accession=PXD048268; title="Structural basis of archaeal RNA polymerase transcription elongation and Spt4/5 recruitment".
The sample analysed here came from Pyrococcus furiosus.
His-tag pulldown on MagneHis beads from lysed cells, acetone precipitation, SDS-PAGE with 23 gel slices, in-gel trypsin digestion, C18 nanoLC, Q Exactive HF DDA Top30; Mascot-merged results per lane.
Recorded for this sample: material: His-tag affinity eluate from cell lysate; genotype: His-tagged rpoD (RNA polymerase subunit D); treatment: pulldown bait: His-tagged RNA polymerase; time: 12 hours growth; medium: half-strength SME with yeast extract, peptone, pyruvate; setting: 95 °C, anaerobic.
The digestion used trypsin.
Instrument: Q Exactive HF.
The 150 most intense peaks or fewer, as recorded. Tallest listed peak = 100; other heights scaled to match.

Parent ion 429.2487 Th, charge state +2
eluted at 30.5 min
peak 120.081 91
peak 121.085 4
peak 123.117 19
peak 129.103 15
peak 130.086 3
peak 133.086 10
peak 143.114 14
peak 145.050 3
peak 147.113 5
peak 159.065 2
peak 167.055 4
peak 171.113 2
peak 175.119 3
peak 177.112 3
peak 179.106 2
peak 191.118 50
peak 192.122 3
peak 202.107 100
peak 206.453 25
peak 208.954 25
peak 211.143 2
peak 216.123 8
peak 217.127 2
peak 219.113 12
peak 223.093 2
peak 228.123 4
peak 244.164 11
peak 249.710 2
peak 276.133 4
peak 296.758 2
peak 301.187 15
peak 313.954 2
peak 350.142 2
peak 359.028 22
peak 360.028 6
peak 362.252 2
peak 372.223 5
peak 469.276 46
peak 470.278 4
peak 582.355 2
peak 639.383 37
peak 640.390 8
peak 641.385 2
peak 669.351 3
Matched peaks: y1 (147.113) | y2 (244.164) | y3 (301.187) | y4 (372.223) | y5 (469.276) | y6 (582.355) | y7 (639.383) | b2 (219.113) | b3 (276.133) | y1-H2O (129.103) | y1-NH3 (130.086) | a2 (191.118) | int(GL) (171.113) | int(LP) (211.143) | immonium F (120.081) | immonium F isotope (121.085) | a2 isotope (192.122) | y5 isotope (470.278) | y7 isotope (640.390)
Putative peptide: AFGLPAGPK
Estimated probability: 99%
Molecular formula: C41H64N10O10 | Explained intensity: 54% | Bond coverage: 7 of 8 | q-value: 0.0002 | Taxon: Pyrococcus furiosus